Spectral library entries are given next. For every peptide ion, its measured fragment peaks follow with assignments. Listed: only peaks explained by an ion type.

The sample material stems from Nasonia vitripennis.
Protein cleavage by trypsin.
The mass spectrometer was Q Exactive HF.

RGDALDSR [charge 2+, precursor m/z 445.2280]
86.10 6 immonium L/I
112.09 3 immonium R-NH3
158.09 2 y1-NH3
175.12 6 y1
245.12 5 y2-NH3
262.15 100 y2
329.16 9 b3
436.22 3 precursor-H2O++
436.71 10 precursor-NH3++
513.28 2 b5
561.30 5 y5
611.28 6 b6-NH3
628.30 47 b6
How sure: confident, 99%

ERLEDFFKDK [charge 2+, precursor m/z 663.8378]
102.06 10 a1
120.08 29 immonium F
129.10 100 y1-H2O
130.09 17 y1-NH3
147.11 39 y1
262.14 42 y2
581.78 9 b9-H2O++
590.78 31 b9++
599.32 10 y9++
643.30 31 b5
654.83 29 precursor-H2O++
684.37 13 y5
790.37 12 b6
937.44 25 b7
1065.53 21 b8
1180.57 11 b9
How sure: fairly confident, 95%

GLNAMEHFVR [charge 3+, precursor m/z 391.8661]
84.04 6 immonium E-H2O
86.10 100 immonium L/I
102.06 7 immonium E
104.05 6 immonium M
110.07 15 immonium H
120.08 27 immonium F
143.12 64 a2
158.09 10 y1-NH3
171.11 10 b2
175.12 22 y1
421.25 6 y3
558.31 9 y4
687.36 8 y5
818.40 7 y6
How sure: confident, 99%